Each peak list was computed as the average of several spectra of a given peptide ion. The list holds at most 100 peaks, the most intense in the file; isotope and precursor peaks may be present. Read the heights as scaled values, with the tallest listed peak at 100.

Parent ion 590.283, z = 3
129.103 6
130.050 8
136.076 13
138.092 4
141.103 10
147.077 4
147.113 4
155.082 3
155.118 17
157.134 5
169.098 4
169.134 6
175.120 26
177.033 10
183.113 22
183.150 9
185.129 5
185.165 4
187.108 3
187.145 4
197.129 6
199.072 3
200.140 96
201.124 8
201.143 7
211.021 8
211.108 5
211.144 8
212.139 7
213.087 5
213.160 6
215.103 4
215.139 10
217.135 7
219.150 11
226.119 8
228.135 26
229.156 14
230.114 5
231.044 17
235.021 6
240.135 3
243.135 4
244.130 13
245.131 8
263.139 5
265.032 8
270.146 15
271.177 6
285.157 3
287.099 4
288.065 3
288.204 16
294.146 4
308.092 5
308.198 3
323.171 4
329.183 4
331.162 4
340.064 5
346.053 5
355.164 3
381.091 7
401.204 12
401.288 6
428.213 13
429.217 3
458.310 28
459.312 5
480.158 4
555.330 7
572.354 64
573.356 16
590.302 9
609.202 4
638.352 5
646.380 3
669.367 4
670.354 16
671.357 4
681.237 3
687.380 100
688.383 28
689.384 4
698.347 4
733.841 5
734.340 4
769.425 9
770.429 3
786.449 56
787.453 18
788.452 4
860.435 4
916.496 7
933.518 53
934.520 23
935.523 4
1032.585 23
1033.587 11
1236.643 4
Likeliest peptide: NLTC[+305.0682]VFVDNGLLR, 99%
Modifications: glutathionylation on C4
Elemental formula: C74H121N21O25S2
Calculated monoisotopic mass: 1767.8284 Da
Bonds covered: 11 of 12
Protein match: GMP synthase [glutamine-hydrolyzing] (guaA, P04079)
Stretches of unproven order: N1-L2
Fragment assignments: 175.120 is y1 | 187.108 is internal VD-CO | 187.145 is internal LT-CO | 197.129 is internal LT-H2O | 200.140 is a2 | 201.143 is a2 13C | 211.108 is b2-NH3 | 215.103 is internal VD | 215.139 is internal LT | 228.135 is b2 | 271.177 is y2-NH3 | 285.157 is internal NGL | 287.099 is internal DNG | 288.204 is y2 | 329.183 is b3 | 401.288 is y3 | 458.310 is y4 | 459.312 is y4 13C | 555.330 is y5-NH3 | 572.354 is y5 | 573.356 is y5 13C | 609.202 is internal TC[+305.0682]V | 669.367 is y6-H2O | 670.354 is y6-NH3 | 671.357 is y6-NH3 13C | 687.380 is y6 | 688.383 is y6 13C | 689.384 is y6 13C2 | 769.425 is y7-NH3 | 770.429 is y7-NH3 13C | 786.449 is y7 | 787.453 is y7 13C | 788.452 is y7 13C2 | 916.496 is y8-NH3 | 933.518 is y8 | 934.520 is y8 13C | 935.523 is y8 13C2 | 1032.585 is y9 | 1033.587 is y9 13C

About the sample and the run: The sample derives from Escherichia coli. Fragmentation type: HCD.